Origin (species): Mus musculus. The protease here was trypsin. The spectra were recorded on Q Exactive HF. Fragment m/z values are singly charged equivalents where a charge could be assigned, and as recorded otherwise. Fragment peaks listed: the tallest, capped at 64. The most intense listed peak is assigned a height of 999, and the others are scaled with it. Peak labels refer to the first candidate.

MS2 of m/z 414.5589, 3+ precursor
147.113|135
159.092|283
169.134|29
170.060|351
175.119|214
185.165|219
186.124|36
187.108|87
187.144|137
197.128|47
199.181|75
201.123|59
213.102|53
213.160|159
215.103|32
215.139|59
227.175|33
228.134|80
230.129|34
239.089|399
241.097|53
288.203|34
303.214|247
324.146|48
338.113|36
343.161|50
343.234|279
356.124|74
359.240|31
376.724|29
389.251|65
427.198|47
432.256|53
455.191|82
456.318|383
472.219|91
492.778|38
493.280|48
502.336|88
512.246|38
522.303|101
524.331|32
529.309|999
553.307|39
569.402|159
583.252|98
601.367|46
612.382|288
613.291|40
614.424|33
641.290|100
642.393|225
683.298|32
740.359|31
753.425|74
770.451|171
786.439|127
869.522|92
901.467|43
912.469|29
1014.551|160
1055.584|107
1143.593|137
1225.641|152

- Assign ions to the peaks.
  175.119 y1, 303.214 y2, 432.256 y3, 529.309 y4, 642.393 y5, 770.451 y6, 869.522 y7, 492.778 y8++, 1055.584 y9, 472.219 b4, 753.425 y6-NH3, 376.724 y6-H2O++, 583.252 b5-NH3, 230.129 a2, 343.161 int DVQ, 159.092 imm(W)

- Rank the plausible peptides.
  WADVQLPEKR
Certainty: 99%

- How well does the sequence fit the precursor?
  The calculated m/z comes out at 414.5594, for an error of -1.2 ppm.

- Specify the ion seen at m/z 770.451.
  Peak m/z 770.451 -> y6: the last 6 residues (QLPEKR), charge 1+.